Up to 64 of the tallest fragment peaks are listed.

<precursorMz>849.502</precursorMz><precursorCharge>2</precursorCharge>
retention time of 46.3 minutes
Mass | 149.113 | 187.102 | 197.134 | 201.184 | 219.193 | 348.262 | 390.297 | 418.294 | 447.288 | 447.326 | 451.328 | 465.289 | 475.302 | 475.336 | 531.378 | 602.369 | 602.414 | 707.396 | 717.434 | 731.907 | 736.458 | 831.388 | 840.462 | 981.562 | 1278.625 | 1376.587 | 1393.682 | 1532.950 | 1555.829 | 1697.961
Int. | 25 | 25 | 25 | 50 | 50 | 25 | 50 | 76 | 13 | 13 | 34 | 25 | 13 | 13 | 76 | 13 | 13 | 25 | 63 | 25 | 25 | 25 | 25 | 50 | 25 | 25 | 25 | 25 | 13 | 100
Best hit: [iTRAQ8plex]-LLADPTGAFGK[iTRAQ8plex] 90%
Modifications: an iTRAQ 8-plex tag on the N-terminus and an iTRAQ 8-plex tag on K11
Chemical formula: C64[13C]14H128N18[15N]2O21
Calculated monoisotopic mass: 1696.9973 Da
Backbone bonds with an ion: 4 of 10
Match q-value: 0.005
Taxon: Homo sapiens
Neutral mass: 1696.989 Da
Order not fixed by the main ion series: P5-K11
Matched peaks:
a1	390.297
b1	418.294
b2	531.378
b3	602.414
b4	717.434
y7	981.562

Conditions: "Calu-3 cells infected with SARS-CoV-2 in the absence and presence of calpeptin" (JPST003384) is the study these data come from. organism=Homo sapiens. Recorded for this sample: strain: Calu-3; material: cells. Digestion of the proteins employed trypsin. Spectra from TripleTOF 5600.